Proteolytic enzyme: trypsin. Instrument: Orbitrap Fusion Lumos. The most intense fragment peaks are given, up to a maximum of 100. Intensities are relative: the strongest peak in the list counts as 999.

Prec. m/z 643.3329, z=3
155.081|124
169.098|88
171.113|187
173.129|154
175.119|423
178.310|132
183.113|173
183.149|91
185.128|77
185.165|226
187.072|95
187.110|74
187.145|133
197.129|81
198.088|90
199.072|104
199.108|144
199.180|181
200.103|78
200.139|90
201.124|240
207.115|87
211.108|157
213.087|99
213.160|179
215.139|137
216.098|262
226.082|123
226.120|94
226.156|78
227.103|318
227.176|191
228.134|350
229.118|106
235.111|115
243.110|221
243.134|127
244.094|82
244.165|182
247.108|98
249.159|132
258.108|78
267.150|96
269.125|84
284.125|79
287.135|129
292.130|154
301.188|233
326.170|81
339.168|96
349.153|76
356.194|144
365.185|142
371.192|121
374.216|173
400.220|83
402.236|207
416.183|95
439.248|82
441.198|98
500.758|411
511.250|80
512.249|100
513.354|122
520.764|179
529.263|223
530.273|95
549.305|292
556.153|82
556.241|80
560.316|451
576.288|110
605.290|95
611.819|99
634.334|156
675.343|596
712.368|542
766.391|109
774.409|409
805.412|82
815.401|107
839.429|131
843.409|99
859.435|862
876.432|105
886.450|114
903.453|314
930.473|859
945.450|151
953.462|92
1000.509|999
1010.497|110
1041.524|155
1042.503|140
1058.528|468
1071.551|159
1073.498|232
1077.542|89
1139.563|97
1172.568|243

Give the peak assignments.
mz,ion
175.119,y1
560.316,y5
675.343,y6
774.409,y7
903.453,y8
1000.509,y9
500.758,y9^2
1071.551,y10
287.135,b3
416.183,b4
529.263,b5
269.125,b3-H2O
511.250,b5-H2O
839.429,b8-H2O
326.170,internal PEV
371.192,internal QEL
400.220,internal LSQA
441.198,internal PEVD

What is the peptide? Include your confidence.
ASQELLSQAPEVDTVANR
Conf.: 0.99

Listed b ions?
b3, b4 and b5.

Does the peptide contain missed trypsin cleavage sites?
No.

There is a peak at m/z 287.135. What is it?
The signal at m/z 287.135 is annotated b3: the first 3 residues (ASQ), charge 1+.